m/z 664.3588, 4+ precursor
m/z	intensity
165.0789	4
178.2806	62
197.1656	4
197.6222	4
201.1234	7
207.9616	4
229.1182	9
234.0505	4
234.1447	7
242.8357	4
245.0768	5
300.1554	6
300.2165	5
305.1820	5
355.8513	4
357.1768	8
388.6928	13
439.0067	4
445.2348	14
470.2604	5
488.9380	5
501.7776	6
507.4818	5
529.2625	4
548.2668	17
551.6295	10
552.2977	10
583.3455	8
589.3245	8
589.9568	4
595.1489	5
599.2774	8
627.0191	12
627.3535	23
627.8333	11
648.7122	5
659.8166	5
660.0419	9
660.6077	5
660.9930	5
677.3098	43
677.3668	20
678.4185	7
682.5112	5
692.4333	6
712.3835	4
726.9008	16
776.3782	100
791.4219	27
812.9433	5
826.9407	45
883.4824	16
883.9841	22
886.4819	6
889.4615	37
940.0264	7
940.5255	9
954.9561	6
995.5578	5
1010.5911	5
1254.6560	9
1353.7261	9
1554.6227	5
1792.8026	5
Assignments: 201.1234 (a2) | 229.1182 (b2) | 234.1447 (y2) | 245.0768 (internal DE) | 300.1554 (internal LEG) | 305.1820 (y3) | 357.1768 (b3) | 388.6928 (y7 2+) | 445.2348 (y8 2+) | 470.2604 (b4) | 501.7776 (y9 2+) | 548.2668 (y5) | 583.3455 (b5) | 627.8333 (b11 2+) | 677.3098 (y6) | 677.3668 (b12 2+) | 712.3835 (b6) | 726.9008 (b13 2+) | 776.3782 (y7) | 791.4219 (b14 2+) | 826.9407 (b15 2+) | 883.4824 (b16 2+) | 883.9841 (b16 2+ isotope) | 889.4615 (y8) | 940.0264 (b17 2+) | 940.5255 (b17 2+ isotope) | 1010.5911 (b9) | 1254.6560 (b11) | 1353.7261 (b12)
First choice: LDQILEGKLDEVVEALIVEDQASK (high)
Modifications: none
Chemical formula: C116H196N28O42
Calculated mass: 2653.4062 Da
Error: -0.0 ppm
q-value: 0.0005
Taxon: Bacillus subtilis
Measured neutral mass: 2653.406 Da
Stretches of unproven order: L1-D2, G7-L9, D10-E11, D20-Q21, S23-K24

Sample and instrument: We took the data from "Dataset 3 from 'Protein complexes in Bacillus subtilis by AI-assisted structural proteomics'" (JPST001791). This sample is of Bacillus subtilis subsp. subtilis str. 168 origin. Recorded for this sample: strain: 168; material: cells, soluble proteome; treatment: in-cell crosslinking with DSSO; extract: crosslinked peptides enriched by cation exchange and size exclusion chromatography. Proteolysis: trypsin. MS used: Orbitrap Fusion Lumos.